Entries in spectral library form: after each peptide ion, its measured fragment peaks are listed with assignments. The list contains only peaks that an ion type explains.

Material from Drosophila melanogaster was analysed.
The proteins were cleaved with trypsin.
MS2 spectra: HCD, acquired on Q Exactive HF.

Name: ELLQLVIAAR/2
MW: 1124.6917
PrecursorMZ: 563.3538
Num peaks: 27
84.045 99 imm E-H2O
86.097 999 imm L/I
101.071 89 imm Q
102.056 69 a1
158.092 25 y1-NH3
175.119 107 y1
214.153 24 int LQ-CO
215.139 472 a2
225.124 117 b2-H2O
229.131 22 y2-NH3
242.150 270 int LQ
243.134 385 b2
246.156 54 y2
317.193 177 y3
338.207 116 b3-H2O
355.235 96 int LLQ
356.219 68 b3
413.250 28 y4-NH3
430.277 343 y4
466.266 121 b4-H2O
484.276 44 b4
529.346 567 y5
579.352 59 b5-H2O
642.430 711 y6
753.457 118 y7-NH3
770.490 566 y7
883.577 324 y8
Chance of being right: 99%

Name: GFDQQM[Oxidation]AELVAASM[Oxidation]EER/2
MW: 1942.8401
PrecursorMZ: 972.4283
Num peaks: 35
175.120 93 y1
177.102 87 a2
205.098 44 b2
244.093 76 int DQ
276.102 44 int QM[Oxidation]
304.162 75 y2
320.123 55 b3
348.123 49 int M[Oxidation]AE
433.207 55 y3
448.183 116 b4
519.190 52 int DQQM[Oxidation]
559.225 67 b5-NH3
576.242 97 b5
580.240 64 y4
659.281 57 b6-CH4SO
667.278 297 y5
674.309 156 y6-CH4SO
706.245 73 b6-NH3
723.281 71 b6
738.312 450 y6
745.353 494 y7-CH4SO
809.349 999 y7
844.418 258 y8-CH4SO
908.418 624 y8
957.502 297 y9-CH4SO
1018.447 61 b9-H2O
1021.503 455 y9
1036.446 108 b9
1071.510 49 b10-CH4SO
1135.498 57 b10
1150.551 360 y10
1206.560 58 b11
1221.582 552 y11
1368.636 274 y12
1432.675 109 y13-CH4SO
Chance of being right: 99%

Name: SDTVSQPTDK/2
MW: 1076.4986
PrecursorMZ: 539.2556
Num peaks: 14
101.071 70 imm Q
175.072 115 a2
203.067 215 b2
216.100 72 int SQ
262.141 100 y2
286.104 364 b3-H2O
304.115 305 b3
313.152 74 int SQP
363.191 82 y3
460.240 729 y4
571.272 105 y5-NH3
675.335 999 y6
774.404 283 y7
875.447 160 y8
Chance of being right: 99%

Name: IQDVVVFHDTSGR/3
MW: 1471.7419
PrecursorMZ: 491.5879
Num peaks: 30
110.072 256 imm H
120.081 305 imm F
171.149 128 int VV-CO
175.119 122 y1
187.109 300 int DV-CO
199.144 73 int VV
215.103 312 int DV
225.124 111 b2-NH3
242.150 123 b2
244.093 177 int QD
314.172 383 int DVV
336.657 231 y6²⁺
343.162 161 int QDV
357.178 72 b3
410.190 211 y7²⁺
413.241 102 int DVVV
420.221 309 y4
459.729 229 y8²⁺
509.261 152 y9²⁺
535.251 412 y5
538.298 106 b5-NH3
616.314 207 y11²⁺
671.333 94 y12-H2O²⁺
671.830 180 y12-NH3²⁺
672.310 690 y6
680.345 100 y12²⁺
819.378 999 y7
918.448 674 y8
1017.519 326 y9
1116.576 92 y10
Chance of being right: 99%

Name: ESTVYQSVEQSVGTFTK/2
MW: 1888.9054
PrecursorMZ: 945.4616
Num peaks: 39
136.076 141 imm Y
147.113 62 y1
173.129 80 int TV-CO
199.072 73 b2-H2O
201.124 65 int TV
248.162 108 y2
270.146 56 int STV-H2O
288.156 41 int STV
292.129 146 int YQ
300.119 560 b3-H2O
318.130 237 b3
389.204 101 a4
395.230 143 y3
399.188 478 b4-H2O
417.198 147 b4
496.277 102 y4
552.265 54 a5
553.299 465 y5
562.255 131 b5-H2O
580.263 55 b5
652.366 169 y6
690.313 60 b6-H2O
739.402 326 y7
777.342 46 b7-H2O
850.433 115 y8-NH3
867.458 169 y8
978.491 108 y9-H2O
996.502 549 y9
1095.569 348 y10
1164.590 75 y11-H2O
1165.577 55 y11-NH3
1182.602 999 y11
1292.661 127 y12-H2O
1293.634 321 y12-NH3
1310.661 454 y12
1455.718 59 y13-H2O
1456.704 76 y13-NH3
1473.724 820 y13
1572.781 79 y14
Chance of being right: 99%

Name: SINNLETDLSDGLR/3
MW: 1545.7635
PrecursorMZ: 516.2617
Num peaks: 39
143.118 45 int GL-CO
158.093 44 y1-NH3
171.113 44 int GL
173.129 438 a2
175.119 169 y1
201.123 216 b2
215.139 36 int LE-CO
217.082 105 int TD
228.135 32 int IN
229.094 211 int NN
229.119 39 int DL
243.134 30 int LE
260.088 34 int SDG
288.202 28 y2
297.155 35 b3-H2O
315.167 44 b3
342.177 109 int INN
345.225 557 y3
411.197 33 b4-H2O
412.184 65 b4-NH3
429.210 111 b4
442.244 30 y4-H2O
443.228 36 y4-NH3
460.252 330 y4
514.302 35 a5
525.266 95 b5-NH3
542.294 154 b5
547.284 999 y5
642.357 38 y6-H2O
653.324 31 b6-H2O
654.312 70 b6-NH3
660.370 367 y6
671.331 62 b6
775.390 179 y7
858.432 41 y8-H2O
876.447 214 y8
887.412 43 b8
987.476 83 y9-H2O
1005.491 82 y9
Chance of being right: 99%